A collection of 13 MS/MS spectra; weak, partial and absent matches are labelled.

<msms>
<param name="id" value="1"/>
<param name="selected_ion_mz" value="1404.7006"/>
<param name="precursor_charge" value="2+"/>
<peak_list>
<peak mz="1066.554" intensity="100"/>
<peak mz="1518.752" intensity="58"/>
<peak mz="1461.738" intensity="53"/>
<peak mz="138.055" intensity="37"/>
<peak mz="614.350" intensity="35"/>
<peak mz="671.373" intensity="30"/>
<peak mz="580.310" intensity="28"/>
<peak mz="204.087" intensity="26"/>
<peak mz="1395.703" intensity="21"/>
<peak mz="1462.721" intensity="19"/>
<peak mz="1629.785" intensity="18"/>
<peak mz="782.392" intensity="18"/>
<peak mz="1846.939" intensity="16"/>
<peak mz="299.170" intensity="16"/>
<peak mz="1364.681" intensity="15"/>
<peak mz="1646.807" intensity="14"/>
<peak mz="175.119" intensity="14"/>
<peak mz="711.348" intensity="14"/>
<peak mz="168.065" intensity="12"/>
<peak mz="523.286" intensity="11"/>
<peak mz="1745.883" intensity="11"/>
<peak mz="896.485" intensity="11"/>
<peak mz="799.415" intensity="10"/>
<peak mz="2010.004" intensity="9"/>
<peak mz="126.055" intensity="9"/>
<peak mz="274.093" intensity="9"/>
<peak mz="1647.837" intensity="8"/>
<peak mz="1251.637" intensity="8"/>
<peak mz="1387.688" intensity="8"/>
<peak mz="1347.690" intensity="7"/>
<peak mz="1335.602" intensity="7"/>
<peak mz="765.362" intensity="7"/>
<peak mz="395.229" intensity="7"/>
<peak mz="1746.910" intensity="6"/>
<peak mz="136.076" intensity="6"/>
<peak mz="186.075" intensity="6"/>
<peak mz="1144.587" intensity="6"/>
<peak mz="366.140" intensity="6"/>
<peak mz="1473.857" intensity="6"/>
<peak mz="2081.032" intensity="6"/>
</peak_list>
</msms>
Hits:
1. QGLLQGMAYTVQGPP[+15.9949]GQP[+15.9949]GPQGPP[+15.9949]GISK	0.70
Ions assigned:
136.076,imm(Y)
299.170,b3
395.229,b4-NH3
523.286,b5-NH3
580.310,b6-NH3
614.350,y6
671.373,y7
711.348,b7-NH3
782.392,b8-NH3
799.415,b8
896.485,y9
1066.554,y11
1144.587,b11-H2O
1251.637,y13
1347.690,b13
1364.681,y14
1395.703,precursor-H2O²⁺
1461.738,y15
1518.752,y16
1629.785,y17-NH3
1646.807,y17
1745.883,y18
1846.939,y19
2010.004,b20
2081.032,y21

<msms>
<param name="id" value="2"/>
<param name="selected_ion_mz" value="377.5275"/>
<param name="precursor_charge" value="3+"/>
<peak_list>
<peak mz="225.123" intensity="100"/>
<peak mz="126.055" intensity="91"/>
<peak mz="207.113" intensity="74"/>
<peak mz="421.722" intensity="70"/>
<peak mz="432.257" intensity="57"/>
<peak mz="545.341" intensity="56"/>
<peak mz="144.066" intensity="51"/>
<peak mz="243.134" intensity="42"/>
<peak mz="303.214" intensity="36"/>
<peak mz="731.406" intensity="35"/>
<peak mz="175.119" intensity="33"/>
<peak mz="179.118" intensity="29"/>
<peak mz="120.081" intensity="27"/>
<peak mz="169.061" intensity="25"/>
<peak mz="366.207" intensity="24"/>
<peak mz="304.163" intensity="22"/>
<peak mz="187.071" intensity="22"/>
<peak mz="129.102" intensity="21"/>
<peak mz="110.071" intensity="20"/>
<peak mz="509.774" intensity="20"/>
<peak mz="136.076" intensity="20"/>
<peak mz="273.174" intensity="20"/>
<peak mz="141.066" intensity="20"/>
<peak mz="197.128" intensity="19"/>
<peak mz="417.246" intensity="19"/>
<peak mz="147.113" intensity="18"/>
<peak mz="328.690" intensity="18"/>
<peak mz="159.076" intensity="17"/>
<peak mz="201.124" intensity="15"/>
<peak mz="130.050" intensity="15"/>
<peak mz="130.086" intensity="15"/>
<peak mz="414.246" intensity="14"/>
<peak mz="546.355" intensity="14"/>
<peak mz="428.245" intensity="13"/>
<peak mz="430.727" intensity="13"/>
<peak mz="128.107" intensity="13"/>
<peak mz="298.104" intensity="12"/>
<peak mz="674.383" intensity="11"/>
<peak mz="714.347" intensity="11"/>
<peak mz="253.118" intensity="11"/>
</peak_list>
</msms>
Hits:
1. [+42.0106]-EVEGELERK	0.85
Ions assigned:
129.102,y1-H2O
130.086,y1-NH3
144.066,a1
147.113,y1
159.076,internal EG-CO
169.061,internal EG-H2O
187.071,internal EG
243.134,a2
253.118,b2-H2O
273.174,y4²⁺
303.214,y2
328.690,y5-H2O²⁺
366.207,y6²⁺
414.246,y3-H2O
421.722,y7-H2O²⁺
430.727,y7²⁺
432.257,y3
545.341,y4
674.383,y5
731.406,y6

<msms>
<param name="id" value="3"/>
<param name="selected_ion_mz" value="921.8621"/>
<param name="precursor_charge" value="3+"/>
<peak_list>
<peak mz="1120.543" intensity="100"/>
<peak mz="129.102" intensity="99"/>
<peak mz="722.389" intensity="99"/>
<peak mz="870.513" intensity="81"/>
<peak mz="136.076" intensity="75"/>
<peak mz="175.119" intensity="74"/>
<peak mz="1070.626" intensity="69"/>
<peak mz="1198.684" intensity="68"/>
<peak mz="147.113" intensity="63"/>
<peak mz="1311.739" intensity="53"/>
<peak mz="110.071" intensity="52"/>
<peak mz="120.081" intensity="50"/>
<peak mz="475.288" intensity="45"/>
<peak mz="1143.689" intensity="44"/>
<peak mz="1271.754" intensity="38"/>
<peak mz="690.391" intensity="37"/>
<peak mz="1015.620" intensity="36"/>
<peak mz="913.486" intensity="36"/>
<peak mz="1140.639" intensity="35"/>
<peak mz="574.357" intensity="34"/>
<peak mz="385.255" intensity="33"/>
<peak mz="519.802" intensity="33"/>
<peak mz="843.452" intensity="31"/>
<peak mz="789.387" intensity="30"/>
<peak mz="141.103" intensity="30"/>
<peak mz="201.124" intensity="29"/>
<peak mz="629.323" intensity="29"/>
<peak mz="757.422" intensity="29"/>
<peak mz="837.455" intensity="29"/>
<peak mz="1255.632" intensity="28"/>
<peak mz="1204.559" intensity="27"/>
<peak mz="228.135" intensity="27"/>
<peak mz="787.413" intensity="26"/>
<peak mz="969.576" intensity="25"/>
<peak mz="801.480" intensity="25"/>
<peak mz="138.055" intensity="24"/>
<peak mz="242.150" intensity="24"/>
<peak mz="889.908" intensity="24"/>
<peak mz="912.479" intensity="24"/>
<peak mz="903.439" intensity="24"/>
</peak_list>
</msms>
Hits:
1. KLK[+57.0215]QEVSPALNNLQQTLNIVTVQK	0.30
Ions assigned:
129.102,y1-H2O
147.113,y1
475.288,y4
519.802,b9²⁺
574.357,y5
690.391,b12²⁺
801.480,y7
870.513,b7
1015.620,y9
1143.689,y10
1271.754,y11

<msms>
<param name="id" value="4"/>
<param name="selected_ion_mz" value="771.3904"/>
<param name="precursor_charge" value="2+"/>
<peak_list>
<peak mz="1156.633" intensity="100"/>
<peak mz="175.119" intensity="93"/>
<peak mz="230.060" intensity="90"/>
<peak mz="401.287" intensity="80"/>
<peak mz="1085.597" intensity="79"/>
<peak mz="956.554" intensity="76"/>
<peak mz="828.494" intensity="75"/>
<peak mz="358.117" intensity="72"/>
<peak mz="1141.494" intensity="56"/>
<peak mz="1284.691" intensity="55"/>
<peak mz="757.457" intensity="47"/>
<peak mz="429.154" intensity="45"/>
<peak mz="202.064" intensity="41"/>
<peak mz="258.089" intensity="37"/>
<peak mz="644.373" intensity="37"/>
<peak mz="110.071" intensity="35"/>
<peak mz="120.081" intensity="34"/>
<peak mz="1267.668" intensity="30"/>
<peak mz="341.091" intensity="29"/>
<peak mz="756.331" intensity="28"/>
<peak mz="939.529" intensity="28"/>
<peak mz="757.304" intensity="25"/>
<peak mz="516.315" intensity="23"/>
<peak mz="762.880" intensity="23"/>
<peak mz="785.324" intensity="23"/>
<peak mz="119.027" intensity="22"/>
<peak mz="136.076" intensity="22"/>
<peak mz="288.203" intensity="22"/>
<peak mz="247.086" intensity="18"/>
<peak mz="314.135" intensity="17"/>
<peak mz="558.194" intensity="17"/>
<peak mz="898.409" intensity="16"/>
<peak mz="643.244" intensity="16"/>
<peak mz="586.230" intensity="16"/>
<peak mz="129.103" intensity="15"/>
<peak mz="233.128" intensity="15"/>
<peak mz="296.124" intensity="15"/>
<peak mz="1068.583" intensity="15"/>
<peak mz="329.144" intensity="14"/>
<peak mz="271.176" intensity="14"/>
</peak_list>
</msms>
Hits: not identified

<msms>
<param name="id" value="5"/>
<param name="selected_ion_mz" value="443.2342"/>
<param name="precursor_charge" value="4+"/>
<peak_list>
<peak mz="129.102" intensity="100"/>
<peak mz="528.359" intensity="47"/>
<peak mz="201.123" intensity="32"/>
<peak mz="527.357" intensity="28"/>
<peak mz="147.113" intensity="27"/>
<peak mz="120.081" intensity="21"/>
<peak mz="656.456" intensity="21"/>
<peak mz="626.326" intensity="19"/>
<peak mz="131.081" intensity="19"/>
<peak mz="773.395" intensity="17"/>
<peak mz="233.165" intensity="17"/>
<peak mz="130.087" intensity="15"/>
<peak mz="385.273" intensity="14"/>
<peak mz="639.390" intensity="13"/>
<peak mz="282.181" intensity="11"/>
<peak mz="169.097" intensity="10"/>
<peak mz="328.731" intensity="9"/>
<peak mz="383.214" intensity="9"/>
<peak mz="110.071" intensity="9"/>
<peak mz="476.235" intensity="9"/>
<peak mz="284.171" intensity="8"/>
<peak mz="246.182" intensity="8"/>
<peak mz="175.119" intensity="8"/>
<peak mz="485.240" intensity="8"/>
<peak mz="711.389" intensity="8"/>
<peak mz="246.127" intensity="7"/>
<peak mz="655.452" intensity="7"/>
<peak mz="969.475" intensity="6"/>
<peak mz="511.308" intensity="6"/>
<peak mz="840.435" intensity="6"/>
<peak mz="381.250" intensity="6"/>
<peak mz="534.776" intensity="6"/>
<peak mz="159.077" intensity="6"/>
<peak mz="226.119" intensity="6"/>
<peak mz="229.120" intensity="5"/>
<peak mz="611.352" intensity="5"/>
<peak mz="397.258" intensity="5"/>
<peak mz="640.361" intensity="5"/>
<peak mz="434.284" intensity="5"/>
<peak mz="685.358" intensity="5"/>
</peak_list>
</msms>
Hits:
1. SAGK[+57.0215]TSLVEEAEKHAR	0.70
Ions assigned:
110.071,imm(H)
131.081,a2
159.077,b2
175.119,y1
383.214,y3
476.235,y8-H2O²⁺
485.240,y8²⁺
511.308,y4
534.776,y9²⁺
626.326,y11-NH3²⁺
640.361,y5
685.358,y12²⁺
711.389,y6
840.435,y7
969.475,y8

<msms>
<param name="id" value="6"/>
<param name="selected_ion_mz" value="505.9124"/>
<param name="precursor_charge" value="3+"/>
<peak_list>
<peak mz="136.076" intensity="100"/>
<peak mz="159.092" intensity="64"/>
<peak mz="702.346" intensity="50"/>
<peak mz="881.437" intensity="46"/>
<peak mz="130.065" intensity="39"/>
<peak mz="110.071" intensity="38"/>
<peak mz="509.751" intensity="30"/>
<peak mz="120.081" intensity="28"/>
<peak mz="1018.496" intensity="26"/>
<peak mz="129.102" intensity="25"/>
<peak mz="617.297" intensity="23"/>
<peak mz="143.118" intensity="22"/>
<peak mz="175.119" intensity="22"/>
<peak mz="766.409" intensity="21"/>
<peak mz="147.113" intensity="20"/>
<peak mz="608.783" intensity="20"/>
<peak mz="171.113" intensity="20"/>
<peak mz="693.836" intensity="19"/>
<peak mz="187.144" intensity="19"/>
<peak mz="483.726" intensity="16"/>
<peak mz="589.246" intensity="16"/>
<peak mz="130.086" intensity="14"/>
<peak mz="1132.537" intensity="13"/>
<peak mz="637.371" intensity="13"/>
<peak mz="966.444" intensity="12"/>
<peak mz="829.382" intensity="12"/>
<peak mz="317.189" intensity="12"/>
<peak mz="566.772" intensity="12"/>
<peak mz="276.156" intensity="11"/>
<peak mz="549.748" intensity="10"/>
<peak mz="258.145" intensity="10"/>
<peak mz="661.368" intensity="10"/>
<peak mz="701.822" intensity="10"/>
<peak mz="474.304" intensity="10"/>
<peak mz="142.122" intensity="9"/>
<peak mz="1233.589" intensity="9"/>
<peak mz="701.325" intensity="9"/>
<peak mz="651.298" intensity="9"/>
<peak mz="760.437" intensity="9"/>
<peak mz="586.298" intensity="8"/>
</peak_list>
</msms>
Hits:
1. ITSTFHQDVD[-18.0106]GWK	0.75
2. ITSTFHQD[-18.0106]VDGWK	0.05
Ions assigned for the first candidate:
110.071,imm(H)
120.081,imm(F)
129.102,y1-H2O
130.086,y1-NH3
147.113,y1
159.092,imm(W)
187.144,a2
483.726,y8²⁺
586.298,y5
651.298,y11²⁺
701.325,y6
701.822,y12²⁺
829.382,y7
966.444,y8

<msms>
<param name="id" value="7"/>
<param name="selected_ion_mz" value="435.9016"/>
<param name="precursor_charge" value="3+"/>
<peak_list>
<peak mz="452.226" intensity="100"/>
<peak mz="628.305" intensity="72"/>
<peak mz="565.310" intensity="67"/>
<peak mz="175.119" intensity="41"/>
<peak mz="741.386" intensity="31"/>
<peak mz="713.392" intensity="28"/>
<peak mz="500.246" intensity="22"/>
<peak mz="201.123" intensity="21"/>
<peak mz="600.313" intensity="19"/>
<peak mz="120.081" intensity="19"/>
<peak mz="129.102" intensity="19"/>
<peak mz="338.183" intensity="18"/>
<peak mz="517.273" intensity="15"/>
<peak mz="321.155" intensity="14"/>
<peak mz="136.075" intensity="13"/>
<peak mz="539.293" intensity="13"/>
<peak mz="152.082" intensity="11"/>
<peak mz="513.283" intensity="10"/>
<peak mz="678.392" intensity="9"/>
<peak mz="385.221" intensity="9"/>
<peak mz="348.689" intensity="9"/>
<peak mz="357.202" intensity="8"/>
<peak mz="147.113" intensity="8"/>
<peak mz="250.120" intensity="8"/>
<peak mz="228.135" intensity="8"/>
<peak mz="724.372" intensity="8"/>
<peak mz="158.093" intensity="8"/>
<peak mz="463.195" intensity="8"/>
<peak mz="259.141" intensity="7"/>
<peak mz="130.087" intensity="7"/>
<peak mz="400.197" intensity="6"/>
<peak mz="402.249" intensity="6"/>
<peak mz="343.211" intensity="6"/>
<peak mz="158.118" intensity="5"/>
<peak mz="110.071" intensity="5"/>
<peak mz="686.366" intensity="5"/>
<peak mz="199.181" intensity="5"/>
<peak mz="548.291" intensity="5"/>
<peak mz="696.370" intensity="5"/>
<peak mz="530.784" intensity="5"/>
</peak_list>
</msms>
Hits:
1. DLRN[+0.9840]QLLNYR	0.98
Ions assigned:
136.075,imm(Y)
158.093,y1-NH3
175.119,y1
201.123,a2
228.135,internal LN
321.155,y2-NH3
338.183,y2
385.221,b3
400.197,internal RN[+0.9840]Q
452.226,y3
500.246,b4
530.784,y8-NH3²⁺
539.293,y8²⁺
565.310,y4
600.313,a5
628.305,b5
678.392,y5
713.392,a6
741.386,b6

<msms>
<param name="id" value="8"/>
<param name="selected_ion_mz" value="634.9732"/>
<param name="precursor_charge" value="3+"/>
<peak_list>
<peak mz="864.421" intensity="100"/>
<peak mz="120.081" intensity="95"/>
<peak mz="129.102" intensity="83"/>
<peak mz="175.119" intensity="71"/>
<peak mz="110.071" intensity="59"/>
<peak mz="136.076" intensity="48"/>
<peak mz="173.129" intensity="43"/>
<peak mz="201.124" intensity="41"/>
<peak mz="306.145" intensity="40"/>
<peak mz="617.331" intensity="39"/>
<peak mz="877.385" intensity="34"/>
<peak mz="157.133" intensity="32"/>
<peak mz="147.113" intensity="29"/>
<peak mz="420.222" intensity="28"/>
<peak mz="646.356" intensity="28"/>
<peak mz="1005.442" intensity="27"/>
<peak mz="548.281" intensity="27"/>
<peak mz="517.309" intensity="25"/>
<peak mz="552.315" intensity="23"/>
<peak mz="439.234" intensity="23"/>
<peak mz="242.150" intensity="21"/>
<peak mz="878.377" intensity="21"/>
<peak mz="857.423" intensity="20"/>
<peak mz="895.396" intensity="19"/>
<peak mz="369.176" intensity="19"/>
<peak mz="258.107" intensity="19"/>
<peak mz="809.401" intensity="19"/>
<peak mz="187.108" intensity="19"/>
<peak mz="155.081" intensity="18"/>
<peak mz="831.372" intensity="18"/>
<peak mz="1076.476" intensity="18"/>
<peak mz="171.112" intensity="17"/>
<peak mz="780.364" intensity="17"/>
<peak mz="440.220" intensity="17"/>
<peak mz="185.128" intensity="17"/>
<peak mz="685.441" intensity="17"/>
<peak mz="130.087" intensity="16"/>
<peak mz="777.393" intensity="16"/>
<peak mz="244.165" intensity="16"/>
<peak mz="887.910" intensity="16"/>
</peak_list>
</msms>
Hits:
1. QGTVALQEAQD[-18.0106]TMQGTSR	0.60
2. QGTVALQE[-18.0106]AQDTMQGTSR	0.10
Ions assigned for the first candidate:
175.119,y1
369.176,b4-NH3
420.222,y4
439.234,b5-H2O
440.220,b5-NH3
548.281,y5
552.315,b6-H2O
780.364,y7
877.385,y8
1005.442,y9
1076.476,y10

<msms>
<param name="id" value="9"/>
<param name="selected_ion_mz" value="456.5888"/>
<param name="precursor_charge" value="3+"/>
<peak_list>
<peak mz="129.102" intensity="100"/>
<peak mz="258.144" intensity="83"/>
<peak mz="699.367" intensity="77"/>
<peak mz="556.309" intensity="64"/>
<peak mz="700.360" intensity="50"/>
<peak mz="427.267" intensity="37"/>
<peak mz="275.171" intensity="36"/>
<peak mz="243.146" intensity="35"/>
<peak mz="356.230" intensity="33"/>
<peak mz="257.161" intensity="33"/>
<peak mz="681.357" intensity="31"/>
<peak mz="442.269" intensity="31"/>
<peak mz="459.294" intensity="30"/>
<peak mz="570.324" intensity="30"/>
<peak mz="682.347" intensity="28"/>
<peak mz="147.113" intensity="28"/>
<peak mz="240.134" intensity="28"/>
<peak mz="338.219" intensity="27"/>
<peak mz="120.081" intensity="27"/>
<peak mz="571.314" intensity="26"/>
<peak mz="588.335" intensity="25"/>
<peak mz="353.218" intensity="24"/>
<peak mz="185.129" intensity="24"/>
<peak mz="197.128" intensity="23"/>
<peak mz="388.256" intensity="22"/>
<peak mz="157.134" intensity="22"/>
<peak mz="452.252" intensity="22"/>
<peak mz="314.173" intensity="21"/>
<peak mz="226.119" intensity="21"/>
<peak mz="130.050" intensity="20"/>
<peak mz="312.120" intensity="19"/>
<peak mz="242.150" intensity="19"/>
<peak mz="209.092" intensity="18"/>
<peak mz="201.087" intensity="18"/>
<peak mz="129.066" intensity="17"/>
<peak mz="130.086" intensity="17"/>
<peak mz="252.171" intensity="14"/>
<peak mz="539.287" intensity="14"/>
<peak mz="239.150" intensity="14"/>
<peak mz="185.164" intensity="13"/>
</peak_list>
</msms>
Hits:
1. NKLAELE[-18.0106]EALQK	0.75
2. NKLAELEE[-18.0106]ALQK	0.10
Ions assigned for the first candidate:
129.102,y1-H2O
130.086,y1-NH3
147.113,y1
157.134,internal LA-CO
185.129,internal LA
201.087,internal AE
226.119,b2-NH3
242.150,internal LQ
243.146,b2
257.161,y2-H2O
258.144,y2-NH3
275.171,y2
312.120,internal E[-18.0106]EA
314.173,internal LAE
338.219,b3-H2O
356.230,b3
388.256,y3
427.267,b4
442.269,y4-NH3
459.294,y4
539.287,b5-NH3
556.309,b5
570.324,y5-H2O
571.314,y5-NH3
588.335,y5
681.357,y6-H2O
682.347,y6-NH3
699.367,y6

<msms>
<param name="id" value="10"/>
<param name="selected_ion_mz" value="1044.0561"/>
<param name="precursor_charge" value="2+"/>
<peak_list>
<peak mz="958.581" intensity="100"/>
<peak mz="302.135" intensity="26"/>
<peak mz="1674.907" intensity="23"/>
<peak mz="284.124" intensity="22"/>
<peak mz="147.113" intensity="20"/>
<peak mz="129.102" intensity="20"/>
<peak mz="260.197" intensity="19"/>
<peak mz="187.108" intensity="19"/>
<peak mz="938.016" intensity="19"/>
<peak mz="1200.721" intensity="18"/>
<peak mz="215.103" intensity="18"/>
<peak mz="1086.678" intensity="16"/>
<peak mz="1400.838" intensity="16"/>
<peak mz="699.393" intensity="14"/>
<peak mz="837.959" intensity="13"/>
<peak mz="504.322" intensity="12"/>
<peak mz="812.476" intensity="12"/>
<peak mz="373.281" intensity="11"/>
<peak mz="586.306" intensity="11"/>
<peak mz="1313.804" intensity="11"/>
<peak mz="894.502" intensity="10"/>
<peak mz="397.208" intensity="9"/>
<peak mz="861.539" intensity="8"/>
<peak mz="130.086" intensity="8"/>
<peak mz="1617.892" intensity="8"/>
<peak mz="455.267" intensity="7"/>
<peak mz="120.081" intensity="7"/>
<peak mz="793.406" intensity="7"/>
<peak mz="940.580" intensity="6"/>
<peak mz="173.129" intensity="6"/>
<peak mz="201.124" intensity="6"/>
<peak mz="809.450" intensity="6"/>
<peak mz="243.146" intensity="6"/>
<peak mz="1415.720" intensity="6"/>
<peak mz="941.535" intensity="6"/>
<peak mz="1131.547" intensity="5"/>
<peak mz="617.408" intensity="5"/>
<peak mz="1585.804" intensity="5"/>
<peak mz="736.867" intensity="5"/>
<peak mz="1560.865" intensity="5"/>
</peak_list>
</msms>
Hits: no peptide assigned

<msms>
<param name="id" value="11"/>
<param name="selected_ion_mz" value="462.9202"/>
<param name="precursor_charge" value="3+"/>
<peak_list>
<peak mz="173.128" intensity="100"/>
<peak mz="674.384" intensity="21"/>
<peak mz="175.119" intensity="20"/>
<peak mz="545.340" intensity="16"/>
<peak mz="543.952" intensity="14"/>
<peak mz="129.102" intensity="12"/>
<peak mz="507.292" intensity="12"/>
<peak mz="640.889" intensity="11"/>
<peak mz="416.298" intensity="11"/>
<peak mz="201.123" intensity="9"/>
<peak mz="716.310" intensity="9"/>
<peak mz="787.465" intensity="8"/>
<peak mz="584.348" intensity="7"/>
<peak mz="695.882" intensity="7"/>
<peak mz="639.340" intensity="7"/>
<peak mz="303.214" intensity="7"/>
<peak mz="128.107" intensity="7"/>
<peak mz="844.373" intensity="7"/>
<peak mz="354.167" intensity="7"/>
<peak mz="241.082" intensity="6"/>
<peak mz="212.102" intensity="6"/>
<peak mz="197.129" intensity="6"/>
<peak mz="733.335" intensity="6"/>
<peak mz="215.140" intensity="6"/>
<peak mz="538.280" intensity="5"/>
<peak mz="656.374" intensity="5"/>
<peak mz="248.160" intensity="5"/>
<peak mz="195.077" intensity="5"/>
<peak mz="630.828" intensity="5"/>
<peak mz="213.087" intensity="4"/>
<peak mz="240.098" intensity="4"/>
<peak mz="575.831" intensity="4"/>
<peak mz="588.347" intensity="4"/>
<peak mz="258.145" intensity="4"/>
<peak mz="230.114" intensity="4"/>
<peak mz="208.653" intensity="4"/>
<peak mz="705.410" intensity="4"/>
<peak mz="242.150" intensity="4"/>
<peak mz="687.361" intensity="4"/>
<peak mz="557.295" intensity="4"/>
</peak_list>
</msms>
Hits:
1. EERKILENAQR picked at isotope +1	0.35
Ions assigned:
175.119,y1
241.082,b2-H2O
639.340,b5-NH3
656.374,b5

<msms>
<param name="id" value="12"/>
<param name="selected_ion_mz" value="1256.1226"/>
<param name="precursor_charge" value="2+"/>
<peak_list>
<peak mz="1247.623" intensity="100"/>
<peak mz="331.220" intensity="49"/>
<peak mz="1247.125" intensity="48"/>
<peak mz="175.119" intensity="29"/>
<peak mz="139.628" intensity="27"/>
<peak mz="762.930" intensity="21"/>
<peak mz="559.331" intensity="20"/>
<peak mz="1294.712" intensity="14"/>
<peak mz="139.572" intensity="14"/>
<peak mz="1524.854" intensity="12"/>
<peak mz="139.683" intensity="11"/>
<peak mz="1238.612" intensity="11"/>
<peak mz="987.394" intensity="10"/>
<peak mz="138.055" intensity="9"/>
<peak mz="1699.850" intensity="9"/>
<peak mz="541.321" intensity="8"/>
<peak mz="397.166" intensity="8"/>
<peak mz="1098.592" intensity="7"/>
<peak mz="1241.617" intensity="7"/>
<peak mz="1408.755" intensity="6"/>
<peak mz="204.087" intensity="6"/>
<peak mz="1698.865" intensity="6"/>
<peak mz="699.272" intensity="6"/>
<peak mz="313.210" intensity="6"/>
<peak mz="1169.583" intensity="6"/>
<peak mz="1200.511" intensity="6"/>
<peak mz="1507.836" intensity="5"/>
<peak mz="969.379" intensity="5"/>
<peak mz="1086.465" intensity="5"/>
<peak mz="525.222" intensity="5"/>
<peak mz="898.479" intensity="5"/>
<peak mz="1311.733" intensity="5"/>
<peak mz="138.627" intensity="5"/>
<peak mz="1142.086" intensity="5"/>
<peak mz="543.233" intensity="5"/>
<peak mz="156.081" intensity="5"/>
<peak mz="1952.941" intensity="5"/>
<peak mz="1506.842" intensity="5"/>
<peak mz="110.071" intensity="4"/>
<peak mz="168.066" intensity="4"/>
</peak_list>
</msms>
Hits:
1. [+42.0106]-WWQSQNDVNPVSLQLDLDRR	0.40
Ions assigned:
175.119,y1
313.210,y2-H2O
331.220,y2
397.166,b2-H2O
525.222,b3-H2O
541.321,y4-H2O
543.233,b3
559.331,y4
762.930,y13²⁺
898.479,y7-NH3
969.379,b7-H2O
987.394,b7
1086.465,b8
1098.592,y9-NH3
1142.086,y19²⁺
1200.511,b9
1247.125,precursor-H2O²⁺
1247.623,precursor-NH3²⁺
1294.712,y11-NH3
1311.733,y11
1408.755,y12-NH3
1506.842,y13-H2O
1507.836,y13-NH3
1524.854,y13
1952.941,b16

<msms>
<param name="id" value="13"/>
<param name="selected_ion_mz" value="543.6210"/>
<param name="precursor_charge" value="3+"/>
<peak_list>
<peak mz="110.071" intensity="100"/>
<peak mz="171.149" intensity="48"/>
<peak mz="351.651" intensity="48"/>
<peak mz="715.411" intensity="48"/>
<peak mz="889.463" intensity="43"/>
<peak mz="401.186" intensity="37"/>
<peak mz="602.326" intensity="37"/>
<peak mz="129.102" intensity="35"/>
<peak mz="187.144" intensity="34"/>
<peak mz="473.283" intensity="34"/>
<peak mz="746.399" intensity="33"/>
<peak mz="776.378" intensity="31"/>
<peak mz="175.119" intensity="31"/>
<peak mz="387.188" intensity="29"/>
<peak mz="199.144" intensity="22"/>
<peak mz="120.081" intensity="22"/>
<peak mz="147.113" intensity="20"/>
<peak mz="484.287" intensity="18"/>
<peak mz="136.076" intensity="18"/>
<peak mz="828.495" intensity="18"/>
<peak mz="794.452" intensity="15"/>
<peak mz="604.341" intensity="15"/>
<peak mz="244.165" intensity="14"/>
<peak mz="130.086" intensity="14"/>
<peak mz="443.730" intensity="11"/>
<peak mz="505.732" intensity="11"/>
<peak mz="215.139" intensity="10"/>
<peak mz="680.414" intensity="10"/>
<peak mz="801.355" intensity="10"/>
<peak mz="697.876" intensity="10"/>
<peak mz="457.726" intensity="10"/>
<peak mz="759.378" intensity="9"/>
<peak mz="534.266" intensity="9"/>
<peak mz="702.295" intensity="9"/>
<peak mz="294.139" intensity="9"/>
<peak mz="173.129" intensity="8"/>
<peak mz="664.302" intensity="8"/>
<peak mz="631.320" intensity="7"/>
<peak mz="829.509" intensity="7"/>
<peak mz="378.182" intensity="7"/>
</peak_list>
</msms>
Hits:
1. HPSAH[+57.0215]DVILEGAGLR	0.70
Ions assigned:
110.071,imm(H)
175.119,y1
294.139,b5²⁺
351.651,b6²⁺
401.186,b7²⁺
457.726,b8²⁺
473.283,y5
602.326,y6
664.302,internal PSAH[+57.0215]DV
697.876,y13²⁺
702.295,b6
715.411,y7
746.399,y14²⁺
828.495,y8

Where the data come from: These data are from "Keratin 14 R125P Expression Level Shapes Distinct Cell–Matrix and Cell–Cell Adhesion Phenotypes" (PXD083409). The sample derives from Homo sapiens. The study asks how the expression level of the dominant keratin 14 R125P mutation, which causes epidermolysis bullosa simplex, reshapes the adhesome and matrisome. Integrin adhesion complexes were isolated from isogenic human keratinocyte lines expressing defined ratios of wild-type and mutant K14 and quantified by label-free spectral-count proteomics. Sample conditions: material: integrin adhesion complexes from keratinocytes; time: 72 h culture; extract: DTBP-crosslinked integrin adhesion complex isolation, in-gel trypsin digestion. The peptides come from proteins digested with trypsin. These spectra were measured on Q Exactive HF.